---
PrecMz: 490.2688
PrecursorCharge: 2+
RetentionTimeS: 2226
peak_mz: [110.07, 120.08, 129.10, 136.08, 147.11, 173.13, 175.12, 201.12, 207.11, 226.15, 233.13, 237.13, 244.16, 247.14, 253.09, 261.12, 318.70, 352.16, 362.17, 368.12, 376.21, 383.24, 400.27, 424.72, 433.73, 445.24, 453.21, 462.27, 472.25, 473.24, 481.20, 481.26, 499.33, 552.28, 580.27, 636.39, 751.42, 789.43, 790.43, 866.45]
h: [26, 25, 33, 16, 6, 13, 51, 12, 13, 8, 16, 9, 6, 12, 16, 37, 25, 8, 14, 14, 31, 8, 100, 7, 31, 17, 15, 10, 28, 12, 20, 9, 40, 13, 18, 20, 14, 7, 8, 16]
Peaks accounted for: Imm-H at 110.07, y1 at 175.12, a2 at 201.12, int. PK at 226.15, int. HV at 237.13, int. DH at 253.09, y5^2+ at 318.70, int. DHV at 352.16, int. DDH at 368.12, y6^2+ at 376.21, y3-17 at 383.24, y3 at 400.27, y7-18^2+ at 424.72, y7^2+ at 433.73, a4 at 453.21, b4 at 481.20, parent-18^2+ at 481.26, y4 at 499.33, a5 at 552.28, b5 at 580.27, y5 at 636.39, y6 at 751.42, y7 at 866.45
Putative peptide: IDDHVPKR (prob. 99%)
Mods: none; Calculated mass: 978.5247 Da; Explained intensity: 65%; Backbone bonds with an ion: 6 of 7; Protein's organism: Homo sapiens; Measured neutral mass: 978.523 Da; Stretches of unproven order: P6-K7

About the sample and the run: The sample was prepared from Homo sapiens. Fragmentation used: HCD.